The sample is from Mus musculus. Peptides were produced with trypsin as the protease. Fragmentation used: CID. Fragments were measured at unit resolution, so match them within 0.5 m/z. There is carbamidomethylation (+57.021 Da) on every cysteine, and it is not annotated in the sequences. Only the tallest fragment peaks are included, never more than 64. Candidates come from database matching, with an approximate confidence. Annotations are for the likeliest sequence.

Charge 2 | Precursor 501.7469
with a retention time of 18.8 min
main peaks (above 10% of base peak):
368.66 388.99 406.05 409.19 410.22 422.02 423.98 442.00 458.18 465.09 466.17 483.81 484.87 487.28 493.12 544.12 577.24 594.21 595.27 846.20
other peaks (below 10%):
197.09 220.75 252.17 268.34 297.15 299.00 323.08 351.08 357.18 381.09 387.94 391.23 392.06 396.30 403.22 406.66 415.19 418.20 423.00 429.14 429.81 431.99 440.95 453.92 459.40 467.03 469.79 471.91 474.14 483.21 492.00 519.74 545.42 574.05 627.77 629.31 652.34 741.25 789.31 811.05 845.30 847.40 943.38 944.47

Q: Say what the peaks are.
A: 409.19 is y3 +FSR, 652.34 is y5 +QD, 789.31 is y6 +H, 846.20 is y7 +G, 423.98 is y7(2+), 351.08 is b3 +RGH, 594.21 is b5 +QD, 741.25 is b6 +F, 391.23 is y3-H2O, 197.09 is b2-NH3, 577.24 is b5-NH3, 323.08 is a3, 493.12 is p-H2O(2+), 410.22 is y3 iso1, 595.27 is b5 iso1, 847.40 is y7 iso1

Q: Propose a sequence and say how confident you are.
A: RGHQDFSR [firm, 98%]